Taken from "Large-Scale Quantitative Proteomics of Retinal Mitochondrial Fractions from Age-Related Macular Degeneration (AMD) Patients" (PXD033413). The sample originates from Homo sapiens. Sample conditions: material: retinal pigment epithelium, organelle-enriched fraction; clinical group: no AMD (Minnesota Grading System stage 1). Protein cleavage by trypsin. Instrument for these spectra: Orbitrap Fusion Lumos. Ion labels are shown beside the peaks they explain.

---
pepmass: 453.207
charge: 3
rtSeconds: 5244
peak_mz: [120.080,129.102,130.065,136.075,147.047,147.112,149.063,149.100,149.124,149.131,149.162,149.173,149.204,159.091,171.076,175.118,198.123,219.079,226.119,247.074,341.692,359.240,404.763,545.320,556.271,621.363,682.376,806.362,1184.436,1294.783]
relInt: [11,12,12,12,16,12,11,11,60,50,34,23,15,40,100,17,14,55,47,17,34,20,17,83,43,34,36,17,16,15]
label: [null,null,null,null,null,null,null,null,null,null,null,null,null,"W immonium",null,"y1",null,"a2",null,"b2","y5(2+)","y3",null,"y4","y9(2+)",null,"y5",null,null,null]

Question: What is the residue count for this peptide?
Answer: 11 residues.

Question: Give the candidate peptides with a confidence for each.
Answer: DMAGDWHWALR
Reliability: 99%
Other contenders: n/a

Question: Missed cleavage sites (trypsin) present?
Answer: Count: 0.

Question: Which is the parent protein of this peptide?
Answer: Protein spinster homolog 1 (SPNS1, Q9H2V7), residues 211 to 221.